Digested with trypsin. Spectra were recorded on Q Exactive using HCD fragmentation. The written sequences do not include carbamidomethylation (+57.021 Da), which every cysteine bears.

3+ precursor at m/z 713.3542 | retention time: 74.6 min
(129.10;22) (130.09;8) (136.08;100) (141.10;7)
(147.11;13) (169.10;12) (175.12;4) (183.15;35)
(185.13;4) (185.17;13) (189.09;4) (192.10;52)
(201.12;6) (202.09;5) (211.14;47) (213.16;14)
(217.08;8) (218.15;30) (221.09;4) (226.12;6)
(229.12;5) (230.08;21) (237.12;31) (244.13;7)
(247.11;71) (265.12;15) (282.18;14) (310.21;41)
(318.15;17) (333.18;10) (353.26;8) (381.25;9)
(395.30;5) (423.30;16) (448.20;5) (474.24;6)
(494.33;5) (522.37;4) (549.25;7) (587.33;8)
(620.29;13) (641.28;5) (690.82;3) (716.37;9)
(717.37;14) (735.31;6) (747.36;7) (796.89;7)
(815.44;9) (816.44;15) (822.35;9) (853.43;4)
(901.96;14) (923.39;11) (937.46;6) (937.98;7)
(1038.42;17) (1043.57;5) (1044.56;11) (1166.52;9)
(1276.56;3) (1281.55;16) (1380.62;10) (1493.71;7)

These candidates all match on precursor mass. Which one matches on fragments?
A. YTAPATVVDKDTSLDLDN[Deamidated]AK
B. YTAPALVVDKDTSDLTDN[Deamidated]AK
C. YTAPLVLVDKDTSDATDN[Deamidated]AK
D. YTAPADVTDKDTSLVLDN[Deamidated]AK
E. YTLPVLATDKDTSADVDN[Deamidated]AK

Candidate C.

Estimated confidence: 99%
Fragment annotation: y1-H2O at 129.10, y1-NH3 at 130.09, Imm-Y at 136.08, AP-CO internal at 141.10, y1 at 147.11, AP internal at 169.10, PL-CO internal at 183.15, LV-CO internal at 185.17, TS internal at 189.09, y2-NH3 at 201.12, PL internal at 211.14, LV internal at 213.16, DT internal at 217.08, y2 at 218.15, a2 at 237.12, DK internal at 244.13, b2-H2O at 247.11, b2 at 265.12, APL internal at 282.18, PLV internal at 310.21, b3-H2O at 318.15, y3 at 333.18, APLV internal at 381.25, PLVL internal at 423.30, y4 at 448.20, PLVLV internal at 522.37, y5 at 549.25, y6 at 620.29, y12 2+ at 641.28, y13 2+ at 690.82, y7 at 735.31, y14 2+ at 747.36, y15 2+ at 796.89, y8 at 822.35, y16 2+ at 853.43, y17 2+ at 901.96, y9 at 923.39, y10 at 1038.42, y11 at 1166.52, y12 at 1281.55, y13 at 1380.62, y14 at 1493.71